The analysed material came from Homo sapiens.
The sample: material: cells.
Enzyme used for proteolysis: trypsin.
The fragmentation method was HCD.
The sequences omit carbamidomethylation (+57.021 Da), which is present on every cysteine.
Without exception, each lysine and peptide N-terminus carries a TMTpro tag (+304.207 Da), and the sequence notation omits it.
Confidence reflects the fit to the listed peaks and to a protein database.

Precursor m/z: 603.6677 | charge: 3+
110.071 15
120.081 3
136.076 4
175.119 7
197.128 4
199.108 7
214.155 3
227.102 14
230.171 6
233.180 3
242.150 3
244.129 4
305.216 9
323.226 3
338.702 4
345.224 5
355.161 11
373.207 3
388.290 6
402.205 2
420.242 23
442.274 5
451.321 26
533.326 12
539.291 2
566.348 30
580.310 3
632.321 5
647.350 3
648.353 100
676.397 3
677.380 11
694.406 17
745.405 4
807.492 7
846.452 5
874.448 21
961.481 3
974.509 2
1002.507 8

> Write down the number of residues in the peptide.
A total of 10 residues.

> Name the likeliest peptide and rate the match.
1. DIDPEQLQDK 99%

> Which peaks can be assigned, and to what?
199.108 [PE-CO internal] | 214.155 [QL-CO internal] | 227.102 [PE internal] | 242.150 [QL internal] | 305.216 [tag ion] | 338.702 [y_3-H2O²⁺] | 355.161 [PEQ internal] | 420.242 [b_1] | 451.321 [y_1] | 533.326 [b_2] | 566.348 [y_2] | 648.353 [b_3] | 676.397 [y_3-H2O] | 677.380 [y_3-NH3] | 694.406 [y_3] | 745.405 [b_4] | 807.492 [y_4] | 846.452 [a_5] | 874.448 [b_5] | 974.509 [a_6] | 1002.507 [b_6]